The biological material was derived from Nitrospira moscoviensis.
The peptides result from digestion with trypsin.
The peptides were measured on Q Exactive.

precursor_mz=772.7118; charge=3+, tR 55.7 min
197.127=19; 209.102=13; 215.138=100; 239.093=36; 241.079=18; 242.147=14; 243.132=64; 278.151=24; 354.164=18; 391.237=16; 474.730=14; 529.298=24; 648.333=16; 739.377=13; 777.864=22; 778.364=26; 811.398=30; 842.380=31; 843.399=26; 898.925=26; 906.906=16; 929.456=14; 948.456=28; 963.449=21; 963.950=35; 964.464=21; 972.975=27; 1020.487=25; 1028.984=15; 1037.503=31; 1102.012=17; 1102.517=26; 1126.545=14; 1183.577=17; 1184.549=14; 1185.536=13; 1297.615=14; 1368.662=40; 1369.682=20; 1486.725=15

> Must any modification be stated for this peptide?
Nope.

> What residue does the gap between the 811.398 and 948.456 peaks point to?
The gap equals 137.058 and corresponds to histidine (H), which has a residue mass of 137.059.

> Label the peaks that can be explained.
{"y2 +MK": 278.151, "y3 +L": 391.237, "y5 +QE": 648.333, "y6 +Y": 811.398, "y7 +H": 948.456, "y7²⁺": 474.730, "y13": 1486.725, "y16²⁺ +QSR": 929.456, "y17²⁺ +S": 972.975, "y18²⁺ +E": 1037.503, "y19²⁺ +E": 1102.012, "b2 +LE": 243.132, "b11": 1184.549, "b12 +L": 1297.615, "b13 +A": 1368.662, "b16²⁺ +HYQ": 898.925, "b17²⁺ +E": 963.449, "y17-NH3²⁺": 964.464, "y18-NH3²⁺": 1028.984, "b3-H2O": 354.164, "a2": 215.138, "AH internal": 209.102, "GAL internal": 242.147, "b17²⁺ isotope": 963.950, "y19²⁺ isotope": 1102.517}

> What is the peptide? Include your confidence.
* LEESQSRPEGALAHYQELMK | 99%